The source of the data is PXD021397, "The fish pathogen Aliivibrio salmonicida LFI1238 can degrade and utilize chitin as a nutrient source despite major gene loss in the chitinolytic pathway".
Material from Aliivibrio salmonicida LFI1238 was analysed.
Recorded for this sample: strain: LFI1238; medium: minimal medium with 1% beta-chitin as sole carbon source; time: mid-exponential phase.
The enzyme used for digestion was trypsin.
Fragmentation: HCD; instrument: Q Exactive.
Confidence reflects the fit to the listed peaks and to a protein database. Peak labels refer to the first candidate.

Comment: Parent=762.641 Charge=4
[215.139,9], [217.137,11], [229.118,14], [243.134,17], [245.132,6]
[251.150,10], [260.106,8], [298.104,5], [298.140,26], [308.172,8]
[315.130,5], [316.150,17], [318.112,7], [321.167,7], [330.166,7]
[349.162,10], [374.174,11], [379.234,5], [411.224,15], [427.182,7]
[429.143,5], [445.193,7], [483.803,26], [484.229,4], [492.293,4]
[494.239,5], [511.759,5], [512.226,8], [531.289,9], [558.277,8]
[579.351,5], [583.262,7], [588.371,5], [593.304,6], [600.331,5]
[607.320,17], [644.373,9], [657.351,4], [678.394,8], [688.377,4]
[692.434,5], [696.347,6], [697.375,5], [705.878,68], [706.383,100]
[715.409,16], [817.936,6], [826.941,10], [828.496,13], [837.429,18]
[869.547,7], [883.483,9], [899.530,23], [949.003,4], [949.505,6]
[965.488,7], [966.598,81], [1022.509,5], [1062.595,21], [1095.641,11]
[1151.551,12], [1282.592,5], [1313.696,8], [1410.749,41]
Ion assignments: 706.383 is b7 | 705.878 is y13++ | 1410.749 is y13 | 899.530 is y8 | 1062.595 is y9 | 837.429 is b8 | 607.320 is b6 | 243.134 is int(IE) | 715.409 is y6 | 828.496 is y7 | 1151.551 is b11 | 217.137 is int(MI-CO) | 374.174 is int(EMI) | 251.150 is b2 | 349.162 is int(PGGH) | 826.941 is y15++ | 644.373 is y5 | 883.483 is y16++ | 215.139 is int(IE-CO) | 531.289 is y4 | 260.106 is int(MQ) | 512.226 is int(PGGHY) | 678.394 is a7 | 308.172 is b3 | 1313.696 is y12 | 583.262 is int(PGGHYA) | 965.488 is b9 | 318.112 is int(GEM) | 817.936 is y15-H2O++ | 949.505 is y17++ isotope | 245.132 is int(MI) | 315.130 is int(QGE) | 1282.592 is b12 | 1022.509 is b10 | 600.331 is y10++ | 511.759 is b10++ | 492.293 is b5 | 949.003 is y17++ | 688.377 is b7-H2O | 657.351 is y12++
Plausible peptides:
* IHGLADVMQGEMIELPGGHYALALNLER, probability 99%
Modifications: none
Formula: C134H215N37O40S2
Calculated monoisotopic mass: 3046.5368 Da
Share of listed intensity explained: 66%
Stretches of unproven order: I1-H2, L4-A5, E14-L15, N25-R28